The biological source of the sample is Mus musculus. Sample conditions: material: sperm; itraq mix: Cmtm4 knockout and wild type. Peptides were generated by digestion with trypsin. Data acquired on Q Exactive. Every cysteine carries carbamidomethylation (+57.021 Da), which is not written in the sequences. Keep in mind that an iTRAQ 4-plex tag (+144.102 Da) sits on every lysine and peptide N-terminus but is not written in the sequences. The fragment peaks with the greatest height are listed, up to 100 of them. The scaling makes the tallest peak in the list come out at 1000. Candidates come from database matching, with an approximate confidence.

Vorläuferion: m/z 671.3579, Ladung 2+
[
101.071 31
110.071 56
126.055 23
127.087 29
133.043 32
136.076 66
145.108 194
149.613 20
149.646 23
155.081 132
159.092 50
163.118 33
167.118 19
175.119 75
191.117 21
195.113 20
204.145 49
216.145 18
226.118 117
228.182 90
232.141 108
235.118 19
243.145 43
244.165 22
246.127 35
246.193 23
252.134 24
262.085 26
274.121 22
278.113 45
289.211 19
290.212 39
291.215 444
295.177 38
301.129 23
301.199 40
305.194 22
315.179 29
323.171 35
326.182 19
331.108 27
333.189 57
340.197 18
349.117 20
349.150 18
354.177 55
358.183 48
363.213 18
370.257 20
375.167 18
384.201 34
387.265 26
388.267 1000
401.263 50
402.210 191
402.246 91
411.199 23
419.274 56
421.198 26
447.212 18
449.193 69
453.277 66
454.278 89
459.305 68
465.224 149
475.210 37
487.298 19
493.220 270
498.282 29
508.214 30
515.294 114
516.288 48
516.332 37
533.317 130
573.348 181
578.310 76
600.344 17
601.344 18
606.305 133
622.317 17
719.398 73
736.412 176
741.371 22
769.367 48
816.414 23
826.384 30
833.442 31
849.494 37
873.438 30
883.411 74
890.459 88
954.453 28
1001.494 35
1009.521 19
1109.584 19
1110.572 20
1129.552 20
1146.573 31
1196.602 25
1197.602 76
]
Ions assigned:
291.215 y1
388.267 y2
459.305 y3
516.332 y4
573.348 y5
736.412 y6
849.494 y7
1009.521 y8
1110.572 y9
232.141 b1
333.189 b2
493.220 b3
606.305 b4
769.367 b5
826.384 b6
883.411 b7
954.453 b8
370.257 y2-H2O
315.179 b2-H2O
475.210 b3-H2O
204.145 a1
305.194 a2
465.224 a3
578.310 a4
741.371 a5
226.118 int(GAP)
246.127 int(CI-CO)
262.085 int(TC)
274.121 int(CI)
278.113 int(YGG)
349.150 int(YGGA)
375.167 int(TCI)
133.043 imm(C(cam))
136.076 imm(Y)
145.108 tag ion
Rank 1: STCIYGGAPK
Estimated probability: 99%
Alternative assignments: none close
Modified residues: only the fixed ones; Formula: C53[13C]6H96N14[15N]2O17S; Calculated mass: 1340.7002 Da; Precursor mass error: +0.8 ppm; Share of listed intensity explained: 57%; Cleavages seen: 9 of 9; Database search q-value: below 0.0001